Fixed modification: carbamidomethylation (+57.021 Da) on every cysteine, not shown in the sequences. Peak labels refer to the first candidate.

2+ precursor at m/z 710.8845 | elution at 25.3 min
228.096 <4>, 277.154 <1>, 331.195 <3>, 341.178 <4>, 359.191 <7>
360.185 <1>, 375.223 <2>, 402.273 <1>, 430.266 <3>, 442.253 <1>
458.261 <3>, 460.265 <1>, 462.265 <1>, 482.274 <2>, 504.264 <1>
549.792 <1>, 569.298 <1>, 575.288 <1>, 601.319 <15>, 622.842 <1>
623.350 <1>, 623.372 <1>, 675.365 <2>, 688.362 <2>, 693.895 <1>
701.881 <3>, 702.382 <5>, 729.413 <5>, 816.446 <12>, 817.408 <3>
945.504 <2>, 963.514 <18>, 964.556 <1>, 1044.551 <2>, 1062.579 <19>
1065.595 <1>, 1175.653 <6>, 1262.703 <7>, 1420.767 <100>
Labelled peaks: p (1420.767); y9 (1062.579); y8 (963.514); y5 (601.319); y7 (816.446); b4 (359.191); y11 (1262.703); y10 (1175.653); p-NH3 2+ (702.382); y6 (729.413); b3-H2O (228.096); b4-H2O (341.178); a4 (331.195); p-H2O 2+ (701.881); b5 (458.261); a5 (430.266); y12 2+ (675.365); y8-H2O (945.504); y3 (375.223); y11-NH3 2+ (623.350); y4 (504.264); y11-H2O 2+ (622.842)
Match: ASSIVFSKPEVEK
Probability: 0.99
Modifications: none; Formula: C64H105N15O21; Monoisotopic mass: 1419.7609 Da; Error: -4.6 ppm; Explained intensity: 90%; Bonds covered: 10 of 12; Cleavage: one end was not made by the enzyme

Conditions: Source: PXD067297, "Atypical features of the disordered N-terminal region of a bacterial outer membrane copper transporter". Organism(s): Caulobacter vibrioides NA1000. Protease used: trypsin. These spectra were measured on timsTOF Pro.